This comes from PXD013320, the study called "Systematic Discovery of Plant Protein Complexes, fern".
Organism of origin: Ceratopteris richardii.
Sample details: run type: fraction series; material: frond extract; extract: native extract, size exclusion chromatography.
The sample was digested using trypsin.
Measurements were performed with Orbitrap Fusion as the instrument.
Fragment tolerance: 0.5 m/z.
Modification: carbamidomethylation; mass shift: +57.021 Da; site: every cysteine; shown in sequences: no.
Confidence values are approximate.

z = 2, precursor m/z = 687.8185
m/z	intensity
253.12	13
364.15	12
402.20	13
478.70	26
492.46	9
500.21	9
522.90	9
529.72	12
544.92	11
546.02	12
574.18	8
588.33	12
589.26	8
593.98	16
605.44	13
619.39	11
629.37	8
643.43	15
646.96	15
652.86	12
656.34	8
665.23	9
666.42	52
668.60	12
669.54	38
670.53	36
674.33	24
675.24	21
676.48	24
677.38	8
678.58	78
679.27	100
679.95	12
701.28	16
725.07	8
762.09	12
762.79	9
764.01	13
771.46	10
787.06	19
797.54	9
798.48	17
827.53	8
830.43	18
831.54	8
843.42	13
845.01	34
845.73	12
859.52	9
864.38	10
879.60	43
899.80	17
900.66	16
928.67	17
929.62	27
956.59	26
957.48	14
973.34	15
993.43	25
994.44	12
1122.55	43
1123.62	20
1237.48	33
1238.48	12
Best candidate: HDEYEIADNLR
P(correct): 0.99
Calculated mass: 1373.6212 Da | Intensity explained: 32% | Backbone bonds with an ion: 7 of 10 | Neutral mass: 1373.622 Da | Stretches of unproven order: A7-D8, N9-R11
Peak assignments: 678.58 [parent-18^2]; 1122.55 [y9]; 1237.48 [y10]; 993.43 [y8]; 674.33 [b5]; 1123.62 [y9+i]; 830.43 [y7]; 701.28 [y6]; 973.34 [b8]; 253.12 [b2]; 402.20 [y3]; 994.44 [y8+i]; 364.15 [b3-18]; 588.33 [y5]; 1238.48 [y10+i]; 619.39 [y10^2]; 500.21 [y4-17]; 831.54 [y7+i]; 656.34 [b5-18]